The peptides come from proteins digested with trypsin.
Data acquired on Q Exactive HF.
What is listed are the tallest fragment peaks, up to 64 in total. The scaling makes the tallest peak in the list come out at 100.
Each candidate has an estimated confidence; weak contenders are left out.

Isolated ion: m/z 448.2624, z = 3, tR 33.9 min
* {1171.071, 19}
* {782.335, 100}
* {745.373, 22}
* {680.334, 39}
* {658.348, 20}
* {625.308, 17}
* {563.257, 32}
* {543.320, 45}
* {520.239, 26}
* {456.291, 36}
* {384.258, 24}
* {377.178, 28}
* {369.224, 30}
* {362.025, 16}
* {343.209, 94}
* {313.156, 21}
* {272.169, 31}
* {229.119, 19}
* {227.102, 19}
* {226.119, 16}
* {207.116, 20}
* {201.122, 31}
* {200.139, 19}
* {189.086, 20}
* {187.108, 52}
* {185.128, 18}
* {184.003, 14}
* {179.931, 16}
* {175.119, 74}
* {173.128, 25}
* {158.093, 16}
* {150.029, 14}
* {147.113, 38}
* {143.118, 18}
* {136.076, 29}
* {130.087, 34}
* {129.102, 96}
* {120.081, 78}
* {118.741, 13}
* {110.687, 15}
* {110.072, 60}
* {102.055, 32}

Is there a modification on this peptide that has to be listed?
None.

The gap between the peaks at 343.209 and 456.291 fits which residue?
The gap equals 113.082 and corresponds to leucine or isoleucine (L/I), which has a residue mass of 113.084.

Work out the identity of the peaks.
158.09 → y1-NH3
175.12 → y1
200.14 → b2
272.17 → y2
343.21 → y3
384.26 → b4
456.29 → y4
543.32 → y5
658.35 → y6
745.37 → y7

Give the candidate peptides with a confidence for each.
AKAIITSDSLAPR, probability 99%

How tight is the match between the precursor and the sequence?
The calculated m/z equals 448.2611; accordingly, the error equals +2.8 ppm.

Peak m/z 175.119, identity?
What appears at m/z 175.119 is y1, namely the last residue (R), charge 1+.

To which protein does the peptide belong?
medium-chain acyl-CoA ligase (ACSM5, E1BHV3), residues 163 to 175.